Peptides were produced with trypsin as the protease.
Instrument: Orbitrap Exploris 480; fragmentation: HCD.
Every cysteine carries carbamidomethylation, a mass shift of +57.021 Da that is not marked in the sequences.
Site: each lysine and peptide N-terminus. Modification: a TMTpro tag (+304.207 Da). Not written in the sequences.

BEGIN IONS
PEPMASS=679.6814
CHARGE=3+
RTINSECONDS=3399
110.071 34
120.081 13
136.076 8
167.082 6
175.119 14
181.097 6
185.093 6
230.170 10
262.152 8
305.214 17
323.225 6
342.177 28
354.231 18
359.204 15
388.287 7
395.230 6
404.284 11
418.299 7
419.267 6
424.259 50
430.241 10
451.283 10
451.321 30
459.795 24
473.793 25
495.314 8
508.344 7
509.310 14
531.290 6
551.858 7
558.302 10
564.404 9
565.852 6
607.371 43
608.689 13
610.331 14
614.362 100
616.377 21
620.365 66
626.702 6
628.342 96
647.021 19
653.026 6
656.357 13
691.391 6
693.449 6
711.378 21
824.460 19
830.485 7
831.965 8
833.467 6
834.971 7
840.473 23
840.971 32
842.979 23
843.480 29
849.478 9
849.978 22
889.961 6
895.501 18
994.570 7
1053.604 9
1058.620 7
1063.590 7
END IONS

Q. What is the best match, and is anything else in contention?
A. VFRAS(+79.97)VALT(+79.97)PTAPSR
P(correct): 99%
Also possible: none

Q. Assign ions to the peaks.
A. 628.342 (y6), 424.259 (b5-H3PO4++), 342.177 (y3-NH3), 473.793 (b6-H3PO4++), 711.378 (y7-H3PO4), 647.021 (p-H3PO4+++), 824.460 (y8-H3PO4), 354.231 (b3++), 895.501 (y9-H3PO4), 305.214 (whole tag), 359.204 (y3), 509.310 (b7-H3PO4++), 175.119 (y1), 610.331 (y6-H2O), 120.081 (imm F), 656.357 (b9-H3PO4++), 404.284 (b1), 430.241 (y4), 558.302 (b7++), 262.152 (y2), 994.570 (y10-H3PO4), 531.290 (y5), 565.852 (b8-H3PO4++)